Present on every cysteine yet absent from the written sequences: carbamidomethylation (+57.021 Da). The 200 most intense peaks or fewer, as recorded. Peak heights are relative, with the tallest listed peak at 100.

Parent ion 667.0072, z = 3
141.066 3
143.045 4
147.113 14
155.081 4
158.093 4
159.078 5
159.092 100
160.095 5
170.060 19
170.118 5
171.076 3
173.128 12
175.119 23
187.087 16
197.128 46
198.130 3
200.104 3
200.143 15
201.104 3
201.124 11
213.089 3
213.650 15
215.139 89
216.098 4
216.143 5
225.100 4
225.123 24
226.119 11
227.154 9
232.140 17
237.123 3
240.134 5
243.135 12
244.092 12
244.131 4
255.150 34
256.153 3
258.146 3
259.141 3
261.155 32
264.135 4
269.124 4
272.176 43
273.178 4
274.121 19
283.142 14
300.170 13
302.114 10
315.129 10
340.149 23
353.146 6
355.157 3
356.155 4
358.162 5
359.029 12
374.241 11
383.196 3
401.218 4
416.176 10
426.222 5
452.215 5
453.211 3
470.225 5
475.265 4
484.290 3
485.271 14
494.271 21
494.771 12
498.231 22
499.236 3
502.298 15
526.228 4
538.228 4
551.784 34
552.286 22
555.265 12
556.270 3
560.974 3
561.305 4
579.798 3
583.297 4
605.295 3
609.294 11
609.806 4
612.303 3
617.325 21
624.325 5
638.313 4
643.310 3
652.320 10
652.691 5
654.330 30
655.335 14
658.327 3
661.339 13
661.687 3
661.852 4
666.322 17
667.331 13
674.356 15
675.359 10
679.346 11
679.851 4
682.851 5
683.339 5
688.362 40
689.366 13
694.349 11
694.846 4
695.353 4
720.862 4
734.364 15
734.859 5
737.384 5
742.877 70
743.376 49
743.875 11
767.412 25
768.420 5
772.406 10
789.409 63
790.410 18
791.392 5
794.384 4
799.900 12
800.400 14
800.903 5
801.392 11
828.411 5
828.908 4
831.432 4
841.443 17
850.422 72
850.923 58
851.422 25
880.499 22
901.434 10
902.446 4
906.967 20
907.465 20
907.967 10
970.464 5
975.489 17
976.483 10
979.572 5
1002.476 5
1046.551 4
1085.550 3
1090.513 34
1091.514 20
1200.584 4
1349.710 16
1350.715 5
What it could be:
  WLTNPGIDDRGLGEQATR - firm
Precursor error: +3.9 ppm
Intensity explained: 38%
Source protein: Vinculin (DPMN_012852, A0A9D4N7T8)
Residues: 376-393
Precursor neutral mass: 1998.000 Da
Peak labels: immonium W at 159.092; y16++ at 850.422; y14++ at 742.877; y16++ isotope at 850.923; y14++ isotope at 743.376; a2 at 272.176; y10++ at 551.784; y16++ 2nd isotope at 851.422; y1 at 175.119; y10++ isotope at 552.286; b4-NH3 at 498.231; y9++ at 494.271; y17++ at 906.967; y17++ isotope at 907.465; y14-NH3++ at 734.364; y15++ isotope at 800.400; b2 at 300.170; y15++ at 799.900; y9++ isotope at 494.771; y13++ at 694.349; y14++ 2nd isotope at 743.875; y11++ at 609.294; internal-GEQ at 315.129; y17++ 2nd isotope at 907.967; y15-NH3++ at 791.392; immonium W isotope at 160.095; y15++ 2nd isotope at 800.903; y14-NH3++ isotope at 734.859; y8 at 831.432; a2 isotope at 273.178; internal-NPG at 269.124; b3 at 401.218; y1-NH3 at 158.093; y13++ 2nd isotope at 695.353; y13++ isotope at 694.846; y4 at 475.265; internal-PGID at 383.196; b4-NH3 isotope at 499.236; y6-H2O at 643.310; y2-NH3 at 259.141
Further peaks fit a co-eluting peptide: EIDWTADQINK/2 at m/z 666.82, with y1 at 147.113; b2 at 243.135; y2 at 261.155; b3 at 358.162; y3 at 374.241; y4 at 502.298; y5 at 617.325; y6 at 688.362; y7 at 789.409; y8 at 975.489; y9 at 1090.513

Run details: The sample analysed here came from Dreissena polymorpha. Peptides were produced with trypsin as the protease. Instrument = Q Exactive HF.